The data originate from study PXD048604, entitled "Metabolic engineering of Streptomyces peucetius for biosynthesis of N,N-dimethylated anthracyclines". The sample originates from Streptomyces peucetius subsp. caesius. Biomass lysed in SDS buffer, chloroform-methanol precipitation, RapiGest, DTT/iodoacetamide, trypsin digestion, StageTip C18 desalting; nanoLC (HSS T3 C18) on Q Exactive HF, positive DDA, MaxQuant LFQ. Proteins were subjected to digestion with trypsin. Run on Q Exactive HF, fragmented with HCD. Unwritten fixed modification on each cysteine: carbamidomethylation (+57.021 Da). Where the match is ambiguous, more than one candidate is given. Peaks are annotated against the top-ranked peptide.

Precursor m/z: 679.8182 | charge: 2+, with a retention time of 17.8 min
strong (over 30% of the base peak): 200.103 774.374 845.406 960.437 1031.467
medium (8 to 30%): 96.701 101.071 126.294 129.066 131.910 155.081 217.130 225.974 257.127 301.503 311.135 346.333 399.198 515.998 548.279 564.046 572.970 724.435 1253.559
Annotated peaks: a2 (101.07), b2 (129.07), b3 (200.10), b4-NH3 (311.14), b5 (399.20), y6 (548.28), y8 (774.37), y9 (845.41), y10 (960.44), y11 (1031.47)
Matches:
  AGAQADAPESAAGSR, probability 99%
PTMs: none; Elemental formula: C53H87N19O23; Monoisotopic mass: 1357.6222 Da; Matched intensity: 70%; Backbone bonds with an ion: 7 of 14; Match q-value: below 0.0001; Order not shown by the fragments: A1-G2, P8-E9, S10-R15